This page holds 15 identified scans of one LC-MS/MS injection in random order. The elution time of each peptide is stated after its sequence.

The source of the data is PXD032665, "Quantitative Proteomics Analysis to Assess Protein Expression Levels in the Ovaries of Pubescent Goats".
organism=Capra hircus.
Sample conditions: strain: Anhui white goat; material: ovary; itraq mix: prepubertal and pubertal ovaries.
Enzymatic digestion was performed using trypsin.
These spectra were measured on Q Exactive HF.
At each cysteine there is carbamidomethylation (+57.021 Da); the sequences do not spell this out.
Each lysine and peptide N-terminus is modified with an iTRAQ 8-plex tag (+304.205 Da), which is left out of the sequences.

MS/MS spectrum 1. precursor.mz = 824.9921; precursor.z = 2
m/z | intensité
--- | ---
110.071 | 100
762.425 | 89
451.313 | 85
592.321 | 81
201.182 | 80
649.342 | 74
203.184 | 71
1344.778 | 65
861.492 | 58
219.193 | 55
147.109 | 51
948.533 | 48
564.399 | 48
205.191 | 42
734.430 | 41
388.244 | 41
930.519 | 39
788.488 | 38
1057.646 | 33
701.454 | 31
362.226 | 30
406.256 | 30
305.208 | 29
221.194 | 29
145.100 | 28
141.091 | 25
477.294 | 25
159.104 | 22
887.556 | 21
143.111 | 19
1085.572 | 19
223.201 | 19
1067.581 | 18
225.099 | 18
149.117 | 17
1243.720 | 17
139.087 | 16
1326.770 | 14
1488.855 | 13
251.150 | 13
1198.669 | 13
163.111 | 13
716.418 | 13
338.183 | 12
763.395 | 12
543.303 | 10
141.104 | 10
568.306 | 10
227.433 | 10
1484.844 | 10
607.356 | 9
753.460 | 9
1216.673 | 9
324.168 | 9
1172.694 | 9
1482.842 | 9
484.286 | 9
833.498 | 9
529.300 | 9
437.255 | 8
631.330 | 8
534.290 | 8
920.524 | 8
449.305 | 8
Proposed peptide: TADGIVSHLK 0.99
Fragment matches: 110.071 -> immonium H; 251.150 -> internal HL; 305.208 -> whole tag; 406.256 -> b1; 449.305 -> a2; 451.313 -> y1; 477.294 -> b2; 534.290 -> b8-H2O^2+; 543.303 -> b8^2+; 564.399 -> y2; 592.321 -> b3; 631.330 -> b4-H2O; 649.342 -> b4; 701.454 -> y3; 734.430 -> a5; 762.425 -> b5; 788.488 -> y4; 833.498 -> a6; 861.492 -> b6; 887.556 -> y5; 920.524 -> a7; 930.519 -> b7-H2O; 948.533 -> b7; 1057.646 -> y7; 1067.581 -> b8-H2O; 1085.572 -> b8; 1172.694 -> y8; 1198.669 -> b9; 1243.720 -> y9
Elution time: 35.3 minutes

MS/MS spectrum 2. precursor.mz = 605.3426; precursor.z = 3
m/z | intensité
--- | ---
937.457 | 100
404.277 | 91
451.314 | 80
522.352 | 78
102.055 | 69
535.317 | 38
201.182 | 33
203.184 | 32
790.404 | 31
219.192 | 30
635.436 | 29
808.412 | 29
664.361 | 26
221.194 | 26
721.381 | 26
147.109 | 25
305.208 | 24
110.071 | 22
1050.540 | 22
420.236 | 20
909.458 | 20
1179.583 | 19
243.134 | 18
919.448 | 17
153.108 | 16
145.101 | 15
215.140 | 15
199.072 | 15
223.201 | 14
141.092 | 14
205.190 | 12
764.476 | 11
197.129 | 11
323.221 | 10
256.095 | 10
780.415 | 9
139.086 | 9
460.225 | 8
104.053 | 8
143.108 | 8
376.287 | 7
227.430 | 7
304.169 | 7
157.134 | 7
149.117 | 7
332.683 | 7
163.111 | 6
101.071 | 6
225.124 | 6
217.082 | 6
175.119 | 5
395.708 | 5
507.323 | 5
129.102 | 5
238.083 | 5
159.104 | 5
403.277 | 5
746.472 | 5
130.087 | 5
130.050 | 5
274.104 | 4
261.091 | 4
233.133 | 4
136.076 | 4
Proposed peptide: VMEGSELELAK 0.99
Fragment matches: 102.055 -> immonium E; 104.053 -> immonium M; 199.072 -> internal SE-H2O; 217.082 -> internal SE; 225.124 -> internal EL-H2O; 243.134 -> internal EL; 261.091 -> internal ME; 274.104 -> internal EGS; 376.287 -> a1; 404.277 -> b1; 451.314 -> y1; 507.323 -> a2; 522.352 -> y2; 535.317 -> b2; 635.436 -> y3; 664.361 -> b3; 721.381 -> b4; 746.472 -> y4-H2O; 764.476 -> y4; 780.415 -> a5; 790.404 -> b5-H2O; 808.412 -> b5; 909.458 -> a6; 919.448 -> b6-H2O; 937.457 -> b6; 1050.540 -> b7; 1179.583 -> b8
Elution time: 42.9 minutes

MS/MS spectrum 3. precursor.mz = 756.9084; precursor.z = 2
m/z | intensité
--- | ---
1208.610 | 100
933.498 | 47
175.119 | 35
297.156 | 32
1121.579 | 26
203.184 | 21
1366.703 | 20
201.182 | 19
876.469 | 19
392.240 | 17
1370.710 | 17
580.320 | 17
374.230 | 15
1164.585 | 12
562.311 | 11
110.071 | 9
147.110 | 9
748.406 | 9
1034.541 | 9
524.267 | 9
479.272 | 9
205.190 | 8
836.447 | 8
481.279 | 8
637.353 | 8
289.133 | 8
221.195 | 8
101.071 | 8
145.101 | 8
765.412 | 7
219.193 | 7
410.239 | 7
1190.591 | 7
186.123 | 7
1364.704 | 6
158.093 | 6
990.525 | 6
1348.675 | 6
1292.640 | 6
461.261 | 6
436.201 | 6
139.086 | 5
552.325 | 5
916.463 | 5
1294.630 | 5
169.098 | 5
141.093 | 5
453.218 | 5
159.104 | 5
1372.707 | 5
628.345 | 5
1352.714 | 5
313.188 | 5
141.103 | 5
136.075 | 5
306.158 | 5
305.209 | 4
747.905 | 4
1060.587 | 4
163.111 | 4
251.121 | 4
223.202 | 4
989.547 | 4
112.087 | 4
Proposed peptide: SSTPAQLAFMR 0.99
Fragment matches: 101.071 -> immonium Q; 112.087 -> immonium R-NH3; 158.093 -> y1-NH3; 175.119 -> y1; 289.133 -> y2-NH3; 297.156 -> internal PAQ; 305.209 -> whole tag; 306.158 -> y2; 313.188 -> internal AQL; 392.240 -> b1; 410.239 -> internal PAQL; 436.201 -> y3-NH3; 461.261 -> b2-H2O; 479.272 -> b2; 524.267 -> y4; 552.325 -> a3; 562.311 -> b3-H2O; 580.320 -> b3; 628.345 -> internal PAQLAF; 637.353 -> y5; 747.905 -> parent-H2O^2+; 748.406 -> b5; 765.412 -> y6; 836.447 -> y7; 876.469 -> b6; 916.463 -> y8-NH3; 933.498 -> y8; 989.547 -> b7; 1034.541 -> y9; 1060.587 -> b8; 1121.579 -> y10
Elution time: 42.0 minutes

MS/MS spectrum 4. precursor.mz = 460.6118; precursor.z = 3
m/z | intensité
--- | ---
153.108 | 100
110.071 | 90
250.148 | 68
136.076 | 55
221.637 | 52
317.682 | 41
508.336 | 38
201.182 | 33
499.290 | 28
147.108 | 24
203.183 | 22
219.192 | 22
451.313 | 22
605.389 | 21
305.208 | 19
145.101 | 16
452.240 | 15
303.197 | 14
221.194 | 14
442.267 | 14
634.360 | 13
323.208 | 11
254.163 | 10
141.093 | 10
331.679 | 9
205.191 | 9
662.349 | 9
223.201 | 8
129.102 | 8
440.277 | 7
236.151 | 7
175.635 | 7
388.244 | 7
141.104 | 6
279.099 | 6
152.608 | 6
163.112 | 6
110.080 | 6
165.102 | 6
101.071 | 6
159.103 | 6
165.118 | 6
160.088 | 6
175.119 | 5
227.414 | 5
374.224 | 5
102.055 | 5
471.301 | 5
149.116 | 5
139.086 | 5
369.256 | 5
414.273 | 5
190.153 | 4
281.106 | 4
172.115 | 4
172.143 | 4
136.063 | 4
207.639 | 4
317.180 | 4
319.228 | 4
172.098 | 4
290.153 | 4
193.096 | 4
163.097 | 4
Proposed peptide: HGYIPGK 0.90
Fragment matches: 110.071 -> immonium H; 136.076 -> immonium Y; 221.637 -> b1^2+; 250.148 -> b2^2+; 303.197 -> y3^2+; 305.208 -> whole tag; 331.679 -> b3^2+; 414.273 -> a1; 442.267 -> b1; 451.313 -> y1; 499.290 -> b2; 508.336 -> y2; 605.389 -> y3; 634.360 -> a3; 662.349 -> b3
Elution time: 26.8 minutes

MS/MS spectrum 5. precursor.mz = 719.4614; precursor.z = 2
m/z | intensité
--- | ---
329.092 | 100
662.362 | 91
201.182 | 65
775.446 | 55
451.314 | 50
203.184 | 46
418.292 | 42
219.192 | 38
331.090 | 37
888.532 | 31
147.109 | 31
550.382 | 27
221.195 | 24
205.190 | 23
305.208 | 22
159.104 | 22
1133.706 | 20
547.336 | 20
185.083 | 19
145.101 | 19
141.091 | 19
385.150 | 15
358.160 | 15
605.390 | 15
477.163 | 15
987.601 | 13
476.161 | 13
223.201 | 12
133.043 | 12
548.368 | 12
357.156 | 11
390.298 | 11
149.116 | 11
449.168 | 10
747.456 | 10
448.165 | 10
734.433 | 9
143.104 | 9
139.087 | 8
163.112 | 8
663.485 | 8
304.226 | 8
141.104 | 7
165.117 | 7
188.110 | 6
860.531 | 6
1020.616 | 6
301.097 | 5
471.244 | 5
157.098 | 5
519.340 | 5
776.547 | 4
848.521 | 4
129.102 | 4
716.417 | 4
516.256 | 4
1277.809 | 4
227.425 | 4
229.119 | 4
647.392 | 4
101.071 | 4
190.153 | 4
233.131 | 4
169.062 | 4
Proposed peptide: LEDLIVK 0.98
Fragment matches: 305.208 -> whole tag; 358.160 -> internal EDL; 390.298 -> a1; 418.292 -> b1; 451.314 -> y1; 471.244 -> internal EDLI; 519.340 -> a2; 547.336 -> b2; 550.382 -> y2; 662.362 -> b3; 775.446 -> b4; 776.547 -> y4; 860.531 -> a5; 888.532 -> b5; 987.601 -> b6; 1020.616 -> y6
Elution time: 50.0 minutes

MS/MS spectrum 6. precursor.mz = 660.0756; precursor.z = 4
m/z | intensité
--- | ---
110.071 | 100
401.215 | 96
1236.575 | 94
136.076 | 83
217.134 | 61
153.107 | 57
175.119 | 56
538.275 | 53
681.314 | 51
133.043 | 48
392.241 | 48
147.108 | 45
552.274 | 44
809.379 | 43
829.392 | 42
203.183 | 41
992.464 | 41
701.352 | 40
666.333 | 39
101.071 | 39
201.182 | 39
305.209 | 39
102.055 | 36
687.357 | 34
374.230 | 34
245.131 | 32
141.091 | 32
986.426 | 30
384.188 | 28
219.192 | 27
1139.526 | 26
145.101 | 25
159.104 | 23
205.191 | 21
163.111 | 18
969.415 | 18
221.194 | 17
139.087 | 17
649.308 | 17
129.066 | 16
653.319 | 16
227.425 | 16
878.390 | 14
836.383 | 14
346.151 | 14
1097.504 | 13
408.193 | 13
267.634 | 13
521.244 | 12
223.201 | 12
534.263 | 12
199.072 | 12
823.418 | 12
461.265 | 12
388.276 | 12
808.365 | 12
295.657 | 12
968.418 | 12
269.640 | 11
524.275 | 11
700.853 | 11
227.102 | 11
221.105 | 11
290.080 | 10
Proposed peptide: SCEQCKPFYYQHPER 0.99
Fragment matches: 101.071 -> immonium Q; 102.055 -> immonium E; 110.071 -> immonium H; 133.043 -> immonium C(cam); 136.076 -> immonium Y; 175.119 -> y1; 227.102 -> internal PE; 269.640 -> y4^2+; 290.080 -> internal CE; 384.188 -> y3-NH3; 392.241 -> b1; 401.215 -> y3; 408.193 -> internal PFY; 521.244 -> y4-NH3; 524.275 -> a2; 534.263 -> b2-H2O; 538.275 -> y4; 552.274 -> b2; 649.308 -> y5-NH3; 653.319 -> a3; 666.333 -> y5; 681.314 -> b3; 701.352 -> b6^2+; 809.379 -> b4; 823.418 -> b8^2+; 829.392 -> y6; 969.415 -> b5; 992.464 -> y7; 1139.526 -> y8; 1236.575 -> y9
Elution time: 28.4 minutes

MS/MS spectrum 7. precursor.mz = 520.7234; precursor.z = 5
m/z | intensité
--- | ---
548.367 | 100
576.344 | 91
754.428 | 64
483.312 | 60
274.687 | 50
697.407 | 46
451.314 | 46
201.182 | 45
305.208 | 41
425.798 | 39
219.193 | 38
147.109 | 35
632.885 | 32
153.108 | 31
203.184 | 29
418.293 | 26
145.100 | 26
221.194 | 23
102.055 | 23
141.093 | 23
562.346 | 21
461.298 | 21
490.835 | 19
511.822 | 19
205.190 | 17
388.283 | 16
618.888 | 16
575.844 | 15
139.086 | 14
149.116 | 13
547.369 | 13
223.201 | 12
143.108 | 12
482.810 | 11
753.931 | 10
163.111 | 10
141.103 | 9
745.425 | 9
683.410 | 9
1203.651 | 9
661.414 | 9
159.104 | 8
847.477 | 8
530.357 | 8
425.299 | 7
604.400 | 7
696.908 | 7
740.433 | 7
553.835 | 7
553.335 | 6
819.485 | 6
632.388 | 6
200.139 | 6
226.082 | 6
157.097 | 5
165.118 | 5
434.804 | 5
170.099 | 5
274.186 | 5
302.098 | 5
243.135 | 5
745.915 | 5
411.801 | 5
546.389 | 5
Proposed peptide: LKNGELENIKPK 0.90
Fragment matches: 102.055 -> immonium E; 274.687 -> y2^2+; 305.208 -> whole tag; 418.293 -> b1; 425.798 -> b2^2+; 451.314 -> y1; 490.835 -> y3^2+; 530.357 -> y2-H2O; 547.369 -> y4^2+; 548.367 -> y2; 575.844 -> b5^2+; 604.400 -> y5^2+; 632.388 -> b6^2+; 696.908 -> b7^2+; 745.425 -> b8-NH3^2+; 753.931 -> b8^2+
Elution time: 34.4 minutes

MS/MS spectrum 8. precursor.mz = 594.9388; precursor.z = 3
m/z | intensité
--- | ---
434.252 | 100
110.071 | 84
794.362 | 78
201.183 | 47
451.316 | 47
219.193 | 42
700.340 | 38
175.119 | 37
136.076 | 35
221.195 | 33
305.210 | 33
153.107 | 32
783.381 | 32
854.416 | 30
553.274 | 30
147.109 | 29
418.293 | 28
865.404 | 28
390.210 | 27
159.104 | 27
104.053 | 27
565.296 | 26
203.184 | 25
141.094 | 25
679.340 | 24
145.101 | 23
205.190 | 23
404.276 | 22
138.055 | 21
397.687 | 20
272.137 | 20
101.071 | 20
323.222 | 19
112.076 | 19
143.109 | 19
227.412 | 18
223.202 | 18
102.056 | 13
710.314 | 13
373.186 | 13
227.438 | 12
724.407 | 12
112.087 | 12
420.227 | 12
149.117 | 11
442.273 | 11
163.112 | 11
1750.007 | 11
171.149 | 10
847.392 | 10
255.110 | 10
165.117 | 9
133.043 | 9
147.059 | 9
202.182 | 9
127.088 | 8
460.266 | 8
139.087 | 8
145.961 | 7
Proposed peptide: EMNDAAM[Oxidation]FYTNR 0.99
Fragment matches: 102.056 -> immonium E; 104.053 -> immonium M; 112.087 -> immonium R-NH3; 136.076 -> immonium Y; 175.119 -> y1; 272.137 -> y2-NH3; 373.186 -> y3-NH3; 390.210 -> y3; 434.252 -> b1; 553.274 -> y4; 565.296 -> b2; 679.340 -> b3; 700.340 -> y5; 783.381 -> y6-CH4SO; 794.362 -> b4; 854.416 -> y7-CH4SO; 865.404 -> b5
Elution time: 36.6 minutes

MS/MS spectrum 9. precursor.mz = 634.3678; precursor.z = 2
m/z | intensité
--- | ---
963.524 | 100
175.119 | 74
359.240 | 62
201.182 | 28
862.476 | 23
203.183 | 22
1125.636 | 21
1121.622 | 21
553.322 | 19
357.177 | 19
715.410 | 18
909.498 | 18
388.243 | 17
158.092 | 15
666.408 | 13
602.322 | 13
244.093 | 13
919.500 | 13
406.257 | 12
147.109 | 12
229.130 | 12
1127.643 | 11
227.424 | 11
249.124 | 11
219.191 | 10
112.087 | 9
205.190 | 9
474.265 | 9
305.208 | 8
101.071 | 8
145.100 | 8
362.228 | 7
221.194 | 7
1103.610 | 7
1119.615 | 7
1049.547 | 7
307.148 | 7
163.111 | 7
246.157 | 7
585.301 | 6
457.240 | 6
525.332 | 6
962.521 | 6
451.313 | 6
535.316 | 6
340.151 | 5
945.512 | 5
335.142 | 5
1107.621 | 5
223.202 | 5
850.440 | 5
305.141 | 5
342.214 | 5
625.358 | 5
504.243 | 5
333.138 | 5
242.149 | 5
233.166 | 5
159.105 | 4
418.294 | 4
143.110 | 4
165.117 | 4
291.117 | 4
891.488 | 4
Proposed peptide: TFLQDLAR 0.99
Fragment matches: 101.071 -> immonium Q; 112.087 -> immonium R-NH3; 158.092 -> y1-NH3; 175.119 -> y1; 229.130 -> y2-NH3; 242.149 -> internal LQ; 244.093 -> internal QD; 246.157 -> y2; 342.214 -> y3-NH3; 357.177 -> internal LQD; 359.240 -> y3; 406.257 -> b1; 457.240 -> y4-NH3; 474.265 -> y4; 504.243 -> internal FLQD; 525.332 -> a2; 535.316 -> b2-H2O; 553.322 -> b2; 585.301 -> y5-NH3; 602.322 -> y5; 625.358 -> parent-H2O^2+; 666.408 -> b3; 715.410 -> y6; 862.476 -> y7; 891.488 -> b5-H2O; 909.498 -> b5
Elution time: 45.9 minutes

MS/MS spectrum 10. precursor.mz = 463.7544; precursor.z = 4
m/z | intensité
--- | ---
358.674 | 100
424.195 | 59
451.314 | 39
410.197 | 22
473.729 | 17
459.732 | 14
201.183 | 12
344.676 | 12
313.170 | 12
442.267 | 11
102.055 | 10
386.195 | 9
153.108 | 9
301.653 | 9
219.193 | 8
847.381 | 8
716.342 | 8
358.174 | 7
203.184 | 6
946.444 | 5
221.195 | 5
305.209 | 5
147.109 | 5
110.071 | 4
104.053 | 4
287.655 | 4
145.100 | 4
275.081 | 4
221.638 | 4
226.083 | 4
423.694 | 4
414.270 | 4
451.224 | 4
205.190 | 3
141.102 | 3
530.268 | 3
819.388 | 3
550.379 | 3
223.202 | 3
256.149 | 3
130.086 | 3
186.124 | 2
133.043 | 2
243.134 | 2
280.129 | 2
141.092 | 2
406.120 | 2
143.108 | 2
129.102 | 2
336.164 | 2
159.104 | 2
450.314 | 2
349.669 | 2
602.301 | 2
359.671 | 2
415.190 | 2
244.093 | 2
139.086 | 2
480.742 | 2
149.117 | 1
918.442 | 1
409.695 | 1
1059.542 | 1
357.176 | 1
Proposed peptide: HCNMVLENVK 0.99
Fragment matches: 102.055 -> immonium E; 104.053 -> immonium M; 110.071 -> immonium H; 133.043 -> immonium C(cam); 221.638 -> b1^2+; 226.083 -> internal EN-H2O; 243.134 -> internal LE; 244.093 -> internal EN; 275.081 -> internal CN; 301.653 -> b2^2+; 305.209 -> whole tag; 349.669 -> b3-H2O^2+; 357.176 -> internal LEN; 358.674 -> b3^2+; 406.120 -> internal CNM; 414.270 -> a1; 415.190 -> b4-H2O^2+; 424.195 -> b4^2+; 442.267 -> b1; 451.314 -> y1; 473.729 -> b5^2+; 530.268 -> b6^2+; 550.379 -> y2; 602.301 -> b2; 716.342 -> b3; 819.388 -> a4; 847.381 -> b4; 946.444 -> b5; 1059.542 -> b6
Elution time: 31.8 minutes

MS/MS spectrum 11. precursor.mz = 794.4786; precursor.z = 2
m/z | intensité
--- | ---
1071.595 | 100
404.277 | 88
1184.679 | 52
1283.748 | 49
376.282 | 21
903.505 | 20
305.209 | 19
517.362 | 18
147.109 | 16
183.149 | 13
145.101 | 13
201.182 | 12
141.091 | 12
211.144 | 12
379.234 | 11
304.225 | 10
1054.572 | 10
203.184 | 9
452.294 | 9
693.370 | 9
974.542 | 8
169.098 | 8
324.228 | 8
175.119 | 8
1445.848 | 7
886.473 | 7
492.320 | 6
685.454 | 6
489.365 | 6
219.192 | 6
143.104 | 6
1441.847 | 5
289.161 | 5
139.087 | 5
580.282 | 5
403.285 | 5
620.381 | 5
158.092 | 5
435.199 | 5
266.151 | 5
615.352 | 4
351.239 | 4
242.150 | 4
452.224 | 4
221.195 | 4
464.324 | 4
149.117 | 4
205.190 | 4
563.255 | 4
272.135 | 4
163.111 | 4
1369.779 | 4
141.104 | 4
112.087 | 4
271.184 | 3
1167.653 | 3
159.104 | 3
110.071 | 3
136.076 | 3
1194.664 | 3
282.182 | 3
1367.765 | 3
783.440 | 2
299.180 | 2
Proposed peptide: VLPAPILQYGGR 0.99
Fragment matches: 112.087 -> immonium R-NH3; 136.076 -> immonium Y; 141.104 -> internal PA-CO; 158.092 -> y1-NH3; 169.098 -> internal PA; 175.119 -> y1; 183.149 -> internal LP-CO; 211.144 -> internal LP; 242.150 -> internal LQ; 266.151 -> internal PAP; 272.135 -> y3-NH3; 282.182 -> internal LPA; 289.161 -> y3; 324.228 -> internal PIL; 376.282 -> a1; 379.234 -> internal LPAP; 404.277 -> b1; 435.199 -> y4-NH3; 452.224 -> y4; 489.365 -> a2; 492.320 -> internal PAPIL; 517.362 -> b2; 563.255 -> y5-NH3; 580.282 -> y5; 615.352 -> internal PILQY; 685.454 -> b4; 693.370 -> y6; 886.473 -> y8-NH3; 903.505 -> y8; 974.542 -> y9; 1054.572 -> y10-NH3; 1071.595 -> y10; 1167.653 -> y11-NH3; 1184.679 -> y11
Elution time: 49.9 minutes

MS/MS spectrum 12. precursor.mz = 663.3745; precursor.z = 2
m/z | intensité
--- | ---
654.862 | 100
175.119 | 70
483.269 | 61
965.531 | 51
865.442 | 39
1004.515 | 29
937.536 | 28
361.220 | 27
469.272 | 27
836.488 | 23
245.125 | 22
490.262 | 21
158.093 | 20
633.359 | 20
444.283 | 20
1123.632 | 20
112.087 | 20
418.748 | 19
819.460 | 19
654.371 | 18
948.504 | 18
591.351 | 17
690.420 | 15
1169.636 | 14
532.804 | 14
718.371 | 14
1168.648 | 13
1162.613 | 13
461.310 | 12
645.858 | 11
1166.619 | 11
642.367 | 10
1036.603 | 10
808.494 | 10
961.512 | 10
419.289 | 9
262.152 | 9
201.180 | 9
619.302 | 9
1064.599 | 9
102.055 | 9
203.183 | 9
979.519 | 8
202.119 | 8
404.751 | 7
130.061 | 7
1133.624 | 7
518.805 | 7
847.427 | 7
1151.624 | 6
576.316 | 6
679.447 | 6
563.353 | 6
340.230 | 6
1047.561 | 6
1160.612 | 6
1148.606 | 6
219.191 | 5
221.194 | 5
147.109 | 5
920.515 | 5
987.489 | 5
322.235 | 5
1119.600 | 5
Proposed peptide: RFVEEVSR 0.99
Fragment matches: 102.055 -> immonium E; 112.087 -> immonium R-NH3; 158.093 -> y1-NH3; 175.119 -> y1; 245.125 -> y2-NH3; 262.152 -> y2; 361.220 -> y3; 418.748 -> b4^2+; 461.310 -> b1; 483.269 -> b5^2+; 490.262 -> y4; 532.804 -> b6^2+; 576.316 -> b7^2+; 591.351 -> b2-NH3; 619.302 -> y5; 654.371 -> parent-H2O^2+; 654.862 -> parent-NH3^2+; 679.447 -> a3; 690.420 -> b3-NH3; 718.371 -> y6; 808.494 -> a4; 819.460 -> b4-NH3; 836.488 -> b4; 847.427 -> y7-H2O; 865.442 -> y7; 937.536 -> a5; 948.504 -> b5-NH3; 965.531 -> b5; 1036.603 -> a6; 1047.561 -> b6-NH3; 1064.599 -> b6; 1123.632 -> a7; 1133.624 -> b7-H2O; 1151.624 -> b7
Elution time: 28.6 minutes

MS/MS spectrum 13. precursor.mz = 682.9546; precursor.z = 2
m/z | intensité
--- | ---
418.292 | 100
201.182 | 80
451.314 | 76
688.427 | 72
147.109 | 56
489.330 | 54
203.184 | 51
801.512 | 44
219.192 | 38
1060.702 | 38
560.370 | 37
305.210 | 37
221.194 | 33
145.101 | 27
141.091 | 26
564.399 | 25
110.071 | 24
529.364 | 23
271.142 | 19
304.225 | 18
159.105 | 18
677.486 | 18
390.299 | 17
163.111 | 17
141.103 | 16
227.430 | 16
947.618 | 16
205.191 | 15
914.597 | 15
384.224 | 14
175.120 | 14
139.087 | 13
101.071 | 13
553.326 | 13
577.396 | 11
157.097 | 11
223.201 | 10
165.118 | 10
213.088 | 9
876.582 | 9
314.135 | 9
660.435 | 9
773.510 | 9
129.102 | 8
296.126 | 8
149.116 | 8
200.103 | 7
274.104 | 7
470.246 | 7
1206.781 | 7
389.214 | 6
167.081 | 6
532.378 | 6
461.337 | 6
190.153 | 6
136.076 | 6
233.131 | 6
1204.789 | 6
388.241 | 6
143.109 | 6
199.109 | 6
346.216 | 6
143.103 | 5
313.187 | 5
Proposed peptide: LAAQLIK 0.95
Fragment matches: 101.071 -> immonium Q; 271.142 -> internal AAQ; 305.210 -> whole tag; 313.187 -> internal AQL; 384.224 -> internal AAQL; 390.299 -> a1; 418.292 -> b1; 451.314 -> y1; 461.337 -> a2; 489.330 -> b2; 532.378 -> a3; 560.370 -> b3; 564.399 -> y2; 660.435 -> a4; 677.486 -> y3; 688.427 -> b4; 801.512 -> b5; 876.582 -> y5; 914.597 -> b6; 947.618 -> y6
Elution time: 43.2 minutes

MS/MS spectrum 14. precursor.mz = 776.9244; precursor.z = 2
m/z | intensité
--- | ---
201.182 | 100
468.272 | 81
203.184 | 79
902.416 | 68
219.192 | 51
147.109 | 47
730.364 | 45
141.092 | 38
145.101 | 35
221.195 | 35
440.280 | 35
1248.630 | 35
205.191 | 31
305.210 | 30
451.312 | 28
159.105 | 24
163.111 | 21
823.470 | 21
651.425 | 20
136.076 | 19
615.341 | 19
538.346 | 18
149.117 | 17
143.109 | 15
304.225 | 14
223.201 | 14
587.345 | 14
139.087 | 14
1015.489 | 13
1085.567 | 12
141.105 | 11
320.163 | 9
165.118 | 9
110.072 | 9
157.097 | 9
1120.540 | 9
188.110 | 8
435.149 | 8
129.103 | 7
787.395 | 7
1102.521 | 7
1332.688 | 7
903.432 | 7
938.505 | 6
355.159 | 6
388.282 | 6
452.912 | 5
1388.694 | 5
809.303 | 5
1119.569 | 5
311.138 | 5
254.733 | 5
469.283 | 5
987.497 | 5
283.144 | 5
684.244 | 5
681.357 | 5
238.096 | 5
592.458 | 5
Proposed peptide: YFDGDLSK 0.99
Fragment matches: 136.076 -> immonium Y; 305.210 -> whole tag; 435.149 -> internal FDGD; 440.280 -> a1; 451.312 -> y1; 468.272 -> b1; 538.346 -> y2; 587.345 -> a2; 615.341 -> b2; 651.425 -> y3; 730.364 -> b3; 787.395 -> b4; 823.470 -> y5; 902.416 -> b5; 938.505 -> y6; 987.497 -> a6; 1015.489 -> b6; 1085.567 -> y7; 1102.521 -> b7
Elution time: 38.3 minutes

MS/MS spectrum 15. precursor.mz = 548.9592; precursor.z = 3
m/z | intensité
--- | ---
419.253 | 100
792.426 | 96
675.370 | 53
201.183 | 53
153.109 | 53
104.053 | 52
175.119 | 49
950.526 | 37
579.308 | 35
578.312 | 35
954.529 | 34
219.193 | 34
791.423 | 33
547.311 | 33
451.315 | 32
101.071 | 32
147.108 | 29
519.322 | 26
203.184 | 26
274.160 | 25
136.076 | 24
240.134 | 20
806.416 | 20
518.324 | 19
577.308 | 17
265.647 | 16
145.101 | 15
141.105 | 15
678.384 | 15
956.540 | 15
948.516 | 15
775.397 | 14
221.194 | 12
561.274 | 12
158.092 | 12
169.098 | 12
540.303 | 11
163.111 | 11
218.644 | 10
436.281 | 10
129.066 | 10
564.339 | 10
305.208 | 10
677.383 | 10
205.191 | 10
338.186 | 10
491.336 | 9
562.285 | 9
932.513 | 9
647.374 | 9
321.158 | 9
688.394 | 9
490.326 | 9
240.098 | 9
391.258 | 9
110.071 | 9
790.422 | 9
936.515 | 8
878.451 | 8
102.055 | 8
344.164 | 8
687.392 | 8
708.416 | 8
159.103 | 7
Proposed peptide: NQQMMEQK 0.98
Fragment matches: 101.071 -> immonium Q; 102.055 -> immonium E; 104.053 -> immonium M; 305.208 -> whole tag; 391.258 -> a1; 419.253 -> b1; 451.315 -> y1; 547.311 -> b2; 647.374 -> a3; 675.370 -> b3; 708.416 -> y3; 806.416 -> b4
Elution time: 25.0 minutes